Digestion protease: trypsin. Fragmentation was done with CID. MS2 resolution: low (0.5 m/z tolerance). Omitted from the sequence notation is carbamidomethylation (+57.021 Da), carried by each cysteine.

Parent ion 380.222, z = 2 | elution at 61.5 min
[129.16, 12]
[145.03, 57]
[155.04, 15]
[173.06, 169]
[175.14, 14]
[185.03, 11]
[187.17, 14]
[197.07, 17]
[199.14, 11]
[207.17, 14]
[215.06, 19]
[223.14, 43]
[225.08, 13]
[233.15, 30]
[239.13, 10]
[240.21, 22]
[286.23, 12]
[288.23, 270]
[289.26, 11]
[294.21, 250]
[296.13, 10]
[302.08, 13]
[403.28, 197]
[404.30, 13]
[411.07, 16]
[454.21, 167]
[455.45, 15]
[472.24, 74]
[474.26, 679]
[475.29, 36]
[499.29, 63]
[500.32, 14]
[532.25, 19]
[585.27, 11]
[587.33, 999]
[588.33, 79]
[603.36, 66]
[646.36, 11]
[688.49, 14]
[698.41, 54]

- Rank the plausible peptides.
  ATLADLR
ID confidence: 99%
Not ruled out: none

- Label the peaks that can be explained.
  145.03 [a2]; 173.06 [b2]; 288.23 [y2]; 294.21 [y5^2]; 403.28 [y3]; 404.30 [y3 iso1]; 454.21 [b5-H2O]; 472.24 [b5]; 474.26 [y4]; 475.29 [y4 iso1]; 587.33 [y5]; 588.33 [y5 iso1]

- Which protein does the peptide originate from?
  DUF4340 domain-containing protein (Bd1026, Q6MP40, Bdellovibrio bacteriovorus), residues 295 to 301.

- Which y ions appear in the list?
  y2, y3, y4 and y5.